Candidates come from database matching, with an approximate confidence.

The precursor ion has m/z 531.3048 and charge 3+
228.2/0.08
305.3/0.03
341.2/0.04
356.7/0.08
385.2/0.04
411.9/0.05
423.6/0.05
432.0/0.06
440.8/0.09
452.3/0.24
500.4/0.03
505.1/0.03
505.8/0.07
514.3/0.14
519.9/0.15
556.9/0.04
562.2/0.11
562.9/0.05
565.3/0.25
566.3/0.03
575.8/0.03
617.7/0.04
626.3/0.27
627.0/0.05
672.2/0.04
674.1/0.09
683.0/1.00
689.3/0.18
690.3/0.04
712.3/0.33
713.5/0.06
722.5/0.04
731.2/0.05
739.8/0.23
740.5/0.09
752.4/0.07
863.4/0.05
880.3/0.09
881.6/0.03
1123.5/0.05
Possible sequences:
1. LNLKPEGQFIFSAK: 99%
Mods: none
Calculated mass: 1590.8770 Da
Error: +9.8 ppm
Explained intensity: 68%
Bond coverage: 10 of 13
Measured neutral mass: 1590.893 Da
Order taken from the database: E6-G7, S12-K14
Marked peaks: 228.2 (b2) | 305.3 (y3) | 341.2 (b3) | 356.7 (y6(2+)) | 440.8 (b8(2+)) | 452.3 (y4) | 565.3 (y5) | 566.3 (b5) | 626.3 (y11(2+)) | 674.1 (y12-H2O(2+) or y12-NH3(2+)) | 683.0 (y12(2+)) | 712.3 (y6) | 713.5 (y6 M+1) | 739.8 (y13(2+)) | 752.4 (b7) | 863.4 (b8-NH3) | 880.3 (b8 or y8-NH3) | 1123.5 (y10)

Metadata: The sample originates from Oryza sativa. Experimental condition: material: undifferentiated cultured cells; extract: tryptic digest; fraction: IEF fraction 5. The protease used was trypsin. Recorded on LTQ Orbitrap. The fragment scans are low resolution (about ±0.5 m/z).